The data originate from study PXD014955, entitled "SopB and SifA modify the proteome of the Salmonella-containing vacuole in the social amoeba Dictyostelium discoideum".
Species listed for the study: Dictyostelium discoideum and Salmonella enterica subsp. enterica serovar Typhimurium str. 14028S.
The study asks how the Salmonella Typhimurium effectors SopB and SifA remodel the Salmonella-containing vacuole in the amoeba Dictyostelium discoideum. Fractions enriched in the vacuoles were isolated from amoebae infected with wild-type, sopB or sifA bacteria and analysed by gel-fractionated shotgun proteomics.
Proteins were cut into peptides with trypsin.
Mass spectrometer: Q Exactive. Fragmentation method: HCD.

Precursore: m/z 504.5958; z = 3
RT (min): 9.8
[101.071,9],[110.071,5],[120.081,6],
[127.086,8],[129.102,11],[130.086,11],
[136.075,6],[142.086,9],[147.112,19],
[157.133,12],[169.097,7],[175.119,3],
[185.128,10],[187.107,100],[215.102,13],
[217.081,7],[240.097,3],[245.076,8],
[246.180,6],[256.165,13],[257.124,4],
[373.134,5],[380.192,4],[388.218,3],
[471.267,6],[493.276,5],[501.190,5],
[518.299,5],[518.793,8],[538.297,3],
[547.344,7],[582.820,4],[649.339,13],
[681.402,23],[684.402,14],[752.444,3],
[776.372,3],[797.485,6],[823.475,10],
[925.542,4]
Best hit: DVDEQQIHSTLVK, 99%
Formula: C64H106N18O24; Precursor mass error: +1.9 ppm; Matched intensity: 66%; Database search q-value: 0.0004; Precursor neutral mass: 1510.766 Da
What each peak is: 147.112: y1+, 246.180: y2+, 547.344: y5+, 684.402: y6+, 797.485: y7+, 925.542: y8+, 649.339: y11++, 215.102: b2+, 129.102: y1-H2O+, 130.086: y1-NH3+, 518.299: y9-H2O++, 518.793: y9-NH3++, 582.820: y10-H2O++, 187.107: a2+, 217.081: int DE-CO, 245.076: int DE, 257.124: int QQ, 373.134: int DEQ, 501.190: int DEQQ, 101.071: imm Q, 110.071: imm H